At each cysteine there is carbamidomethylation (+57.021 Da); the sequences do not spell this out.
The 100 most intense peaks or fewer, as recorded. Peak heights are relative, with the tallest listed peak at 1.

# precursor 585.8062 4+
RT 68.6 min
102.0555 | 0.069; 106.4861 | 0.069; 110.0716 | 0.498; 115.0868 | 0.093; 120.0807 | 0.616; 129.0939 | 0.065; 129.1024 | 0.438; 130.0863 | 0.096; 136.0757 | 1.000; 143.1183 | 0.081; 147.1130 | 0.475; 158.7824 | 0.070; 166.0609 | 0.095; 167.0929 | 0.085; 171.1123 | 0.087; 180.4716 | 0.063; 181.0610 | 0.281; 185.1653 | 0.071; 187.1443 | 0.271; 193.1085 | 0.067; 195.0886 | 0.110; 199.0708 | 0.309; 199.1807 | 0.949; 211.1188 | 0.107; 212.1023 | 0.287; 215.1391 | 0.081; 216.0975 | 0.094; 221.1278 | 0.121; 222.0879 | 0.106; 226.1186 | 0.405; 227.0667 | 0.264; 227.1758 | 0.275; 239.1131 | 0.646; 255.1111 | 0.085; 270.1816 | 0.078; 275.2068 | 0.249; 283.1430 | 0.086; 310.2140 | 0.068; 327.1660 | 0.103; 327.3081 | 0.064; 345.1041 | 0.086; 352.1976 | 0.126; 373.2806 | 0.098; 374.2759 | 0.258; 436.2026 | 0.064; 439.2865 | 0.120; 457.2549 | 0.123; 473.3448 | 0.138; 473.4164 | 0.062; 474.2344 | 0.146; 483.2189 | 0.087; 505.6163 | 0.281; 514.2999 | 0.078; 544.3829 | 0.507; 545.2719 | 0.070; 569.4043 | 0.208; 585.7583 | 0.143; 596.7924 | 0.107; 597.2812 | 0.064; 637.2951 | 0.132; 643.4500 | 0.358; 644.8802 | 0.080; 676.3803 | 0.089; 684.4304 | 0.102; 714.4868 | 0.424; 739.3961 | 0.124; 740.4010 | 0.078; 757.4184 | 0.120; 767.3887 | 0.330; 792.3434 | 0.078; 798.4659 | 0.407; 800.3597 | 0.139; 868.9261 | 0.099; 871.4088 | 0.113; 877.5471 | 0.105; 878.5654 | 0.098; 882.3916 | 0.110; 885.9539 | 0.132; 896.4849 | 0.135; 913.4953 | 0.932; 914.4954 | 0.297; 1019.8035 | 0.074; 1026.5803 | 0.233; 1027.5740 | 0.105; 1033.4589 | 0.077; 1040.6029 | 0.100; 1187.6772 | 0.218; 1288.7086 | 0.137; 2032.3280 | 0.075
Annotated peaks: 147.1130 [y1 +K] | 275.2068 [y2 +K] | 374.2759 [y3 +V] | 473.3448 [y4 +V] | 544.3829 [y5 +A] | 643.4500 [y6 +V] | 714.4868 [y7 +A] | 877.5471 [y8 +Y] | 439.2865 [y8 2+] | 1040.6029 [y9 +Y] | 1187.6772 [y10 +F] | 1288.7086 [y11 +T] | 644.8802 [y11 2+] | 757.4184 [y13 2+ +PQ] | 129.1024 [y1-H2O] | 130.0863 [y1-NH3] | 283.1430 [a2] | 270.1816 [internal VAV] | 327.1660 [internal PQT] | 474.2344 [internal PQTF] | 637.2951 [internal PQTFY] | 800.3597 [internal PQTFYY] | 102.0555 [imm(E)] | 120.0807 [imm(F)] | 136.0757 [imm(Y)]
Candidate peptides:
* FYGSKEDPQTFYYAVAVVKK (confidence 99%)
Mods: none
Chemical formula: C112H162N24O31
Theoretical neutral mass: 2339.1838 Da
Bonds covered: 12 of 19
Protein's organism: Homo sapiens
Observed mass: 2339.196 Da
Residues whose order the peaks leave open: F1-D7, P8-Q9

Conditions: Sample from Homo sapiens. Label-free quantitative proteomics of cerebrospinal fluid from patients with neuronopathic (type 3) Gaucher disease compared with age-matched controls, to find markers of brain pathology. Each subject's CSF was injected in technical triplicate. Sample conditions: material: cerebrospinal fluid; method: label-free nanoLC-MS/MS, Q Exactive DDA Top12. The data were collected using HCD fragmentation.